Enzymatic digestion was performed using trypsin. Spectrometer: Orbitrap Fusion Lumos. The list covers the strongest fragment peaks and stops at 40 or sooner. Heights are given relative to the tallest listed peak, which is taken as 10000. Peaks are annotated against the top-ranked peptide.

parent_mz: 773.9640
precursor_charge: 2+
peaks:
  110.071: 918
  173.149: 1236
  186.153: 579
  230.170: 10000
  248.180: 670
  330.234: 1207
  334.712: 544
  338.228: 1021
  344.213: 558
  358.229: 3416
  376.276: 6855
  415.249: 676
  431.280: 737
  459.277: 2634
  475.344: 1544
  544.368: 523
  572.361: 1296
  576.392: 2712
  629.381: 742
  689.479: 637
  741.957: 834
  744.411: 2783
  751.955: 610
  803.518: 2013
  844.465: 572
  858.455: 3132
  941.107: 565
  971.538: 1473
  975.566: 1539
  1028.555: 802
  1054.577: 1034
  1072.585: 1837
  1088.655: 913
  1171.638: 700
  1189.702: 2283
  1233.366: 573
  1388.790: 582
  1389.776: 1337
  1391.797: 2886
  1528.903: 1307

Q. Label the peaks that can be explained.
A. 376.276: y1 +K[+229.1629] | 475.344: y2 +V | 576.392: y3 +T | 689.479: y4 +I | 803.518: y5 +N | 975.566: y7 +GD | 1088.655: y8 +L | 1189.702: y9 +T | 358.229: b1 +[+229.1629]-Q | 459.277: b2 +T | 572.361: b3 +L | 629.381: b4 +G | 744.411: b5 +D | 858.455: b6 +N | 971.538: b7 +I | 1072.585: b8 +T | 1054.577: b8-H2O | 330.234: a1 | 431.280: a2 | 544.368: a3 | 230.170: cleaved tag

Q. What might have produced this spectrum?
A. [+229.1629]-QTLGDNITVK[+229.1629]
How sure: confident
Lower-ranked matches: nothing close